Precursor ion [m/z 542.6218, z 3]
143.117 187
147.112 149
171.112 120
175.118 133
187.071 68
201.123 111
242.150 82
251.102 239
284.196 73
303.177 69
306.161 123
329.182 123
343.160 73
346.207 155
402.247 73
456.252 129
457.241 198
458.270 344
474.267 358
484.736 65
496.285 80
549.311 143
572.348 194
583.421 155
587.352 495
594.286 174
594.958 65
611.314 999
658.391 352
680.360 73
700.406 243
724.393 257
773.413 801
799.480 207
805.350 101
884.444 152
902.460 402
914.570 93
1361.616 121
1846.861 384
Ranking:
#1 (+26)-NKLNDLEDALQQAK, probable, 85%
Monoisotopic mass: 1624.8420 Da
Explained intensity: 64%
Bond coverage: 9 of 13
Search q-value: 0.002
Taxon: Homo sapiens
Stretches of unproven order: N1-N4, Q12-A13
Peak identities: 147.11 y1, 187.07 internal DA, 201.12 y2-NH3, 242.15 internal LQ, 306.16 b5²⁺, 329.18 y3-NH3, 343.16 internal LND, 346.21 y3, 456.25 y4-H2O, 457.24 y4-NH3, 474.27 y4, 484.74 b8²⁺, 496.29 b4, 587.35 y5, 594.29 b5-NH3, 611.31 b5, 658.39 y6, 724.39 b6, 773.41 y7, 884.44 y8-H2O, 902.46 y8

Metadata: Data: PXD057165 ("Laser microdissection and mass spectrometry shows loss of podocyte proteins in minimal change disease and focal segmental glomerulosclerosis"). Biological source: Homo sapiens. FFPE kidney sections on PEN slides, deparaffinized; glomeruli laser-microdissected; proteins extracted by heating at 98°C in Tris/zwittergent, reduced with TCEP, alkylated with iodoacetamide, digested with trypsin/LysC; label-free LC-MS/MS on Q Exactive. Sample details: material: kidney glomeruli (laser-microdissected, FFPE biopsy); clinical group: control (time zero kidney transplant). Digestion protease: trypsin. Acquisition instrument: Q Exactive.